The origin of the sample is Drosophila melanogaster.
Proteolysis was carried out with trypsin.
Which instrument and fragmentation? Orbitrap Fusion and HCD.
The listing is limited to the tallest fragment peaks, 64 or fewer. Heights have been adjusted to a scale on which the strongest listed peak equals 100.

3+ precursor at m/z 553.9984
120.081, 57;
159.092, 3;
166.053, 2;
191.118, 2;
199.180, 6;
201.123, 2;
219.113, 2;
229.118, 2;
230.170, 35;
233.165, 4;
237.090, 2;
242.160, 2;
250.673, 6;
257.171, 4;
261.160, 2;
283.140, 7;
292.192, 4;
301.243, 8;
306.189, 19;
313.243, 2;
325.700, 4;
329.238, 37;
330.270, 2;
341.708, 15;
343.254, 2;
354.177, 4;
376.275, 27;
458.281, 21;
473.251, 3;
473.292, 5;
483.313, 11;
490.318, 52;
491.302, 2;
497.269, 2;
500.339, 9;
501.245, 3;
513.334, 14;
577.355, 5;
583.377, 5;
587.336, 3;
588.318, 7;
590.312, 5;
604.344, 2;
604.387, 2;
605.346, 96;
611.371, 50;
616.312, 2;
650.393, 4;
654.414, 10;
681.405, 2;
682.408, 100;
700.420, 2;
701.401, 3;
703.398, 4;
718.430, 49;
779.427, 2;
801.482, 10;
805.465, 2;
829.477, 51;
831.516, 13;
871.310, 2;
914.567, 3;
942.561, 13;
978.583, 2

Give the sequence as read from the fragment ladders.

The precursor is at m/z 553.9984, its charge is 3+, and its neutral mass is 1658.973 Da.

y ions: C-terminus first, starting mass water plus a proton (19.018):
y1 376.275: +357.257 = K(+229.16)
y2 490.318: +114.043 = N
y3 605.346: +115.028 = D
y4 718.430: +113.084 = L/I
y5 831.516: +113.086 = L/I
y6 978.583: +147.067 = F
Delta (MH+ - last y): 681.40 = a gap, not read here

b ions, from the N-terminus, starting at a proton (1.007):
b1 329.238: +328.231 = V with the terminal +229.16
b3 483.313: +154.075 = a gap that fits G + P (order open)
b4 611.371: +128.058 = Q
b5 682.408: +71.037 = A
b6 829.477: +147.069 = F
b7 942.561: +113.084 = L/I

Partial sequence: [+229.1629]-V<154.075>QAFLLDNK[+229.1629]. I and L are not distinguished.

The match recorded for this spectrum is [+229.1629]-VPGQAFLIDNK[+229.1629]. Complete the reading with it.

154.075 Da is PG, whose residues add up to 154.074.
The peptide's calculated mass is 1658.976 Da.

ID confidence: 99%
Explained peaks:
120.081  F immonium
191.118  int. AF-CO
201.123  int. ID-CO
219.113  int. AF
229.118  int. ID
230.170  cleaved tag
233.165  int. FL-CO
261.160  int. FL
283.140  int. PGQ
301.243  a1
329.238  b1
354.177  int. PGQA
376.275  y1
473.292  y2-NH3
483.313  b3
490.318  y2
501.245  int. PGQAF
583.377  a4
587.336  y3-H2O
588.318  y3-NH3
605.346  y3
611.371  b4
654.414  a5
682.408  b5
700.420  y4-H2O
701.401  y4-NH3
718.430  y4
801.482  a6
829.477  b6
831.516  y5
914.567  a7
942.561  b7
978.583  y6